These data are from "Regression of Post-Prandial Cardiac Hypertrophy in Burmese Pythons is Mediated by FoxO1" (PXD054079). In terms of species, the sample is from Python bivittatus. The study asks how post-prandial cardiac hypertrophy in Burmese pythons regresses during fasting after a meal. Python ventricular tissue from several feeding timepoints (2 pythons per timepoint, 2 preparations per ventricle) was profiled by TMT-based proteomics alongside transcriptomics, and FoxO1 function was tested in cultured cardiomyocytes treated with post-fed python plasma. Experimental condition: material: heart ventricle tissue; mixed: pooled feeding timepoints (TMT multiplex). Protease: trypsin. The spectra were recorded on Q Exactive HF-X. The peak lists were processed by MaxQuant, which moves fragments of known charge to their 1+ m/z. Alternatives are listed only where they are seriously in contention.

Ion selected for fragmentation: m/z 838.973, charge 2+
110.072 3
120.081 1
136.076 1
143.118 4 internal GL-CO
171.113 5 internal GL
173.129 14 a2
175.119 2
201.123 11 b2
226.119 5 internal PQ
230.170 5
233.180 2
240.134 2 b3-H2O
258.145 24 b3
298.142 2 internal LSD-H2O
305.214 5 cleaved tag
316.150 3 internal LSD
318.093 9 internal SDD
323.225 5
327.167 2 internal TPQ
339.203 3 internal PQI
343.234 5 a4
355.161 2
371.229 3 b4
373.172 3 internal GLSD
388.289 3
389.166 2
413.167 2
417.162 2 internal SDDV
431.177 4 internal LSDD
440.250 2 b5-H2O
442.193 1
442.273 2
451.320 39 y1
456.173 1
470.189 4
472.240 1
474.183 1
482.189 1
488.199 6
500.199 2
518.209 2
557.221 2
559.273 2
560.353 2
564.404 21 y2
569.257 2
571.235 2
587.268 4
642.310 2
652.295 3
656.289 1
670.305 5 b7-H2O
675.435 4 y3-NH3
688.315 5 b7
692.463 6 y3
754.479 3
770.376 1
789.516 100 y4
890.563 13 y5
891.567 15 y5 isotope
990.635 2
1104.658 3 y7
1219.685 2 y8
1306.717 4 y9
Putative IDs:
#1 TVGLSDDVTPQIK(+304.21)	99%
Molecular formula: C67[13C]7H126N16[15N]2O25 | Calculated monoisotopic mass: 1675.9317 Da | Intensity explained: 81% | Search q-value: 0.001 | Protein match: Sorbin and SH3 domain-containing protein 2 isoform X1 (SORBS2, A0A9F5MUI1) | Protein positions: 941-953 | Order not shown by the fragments: T1-V2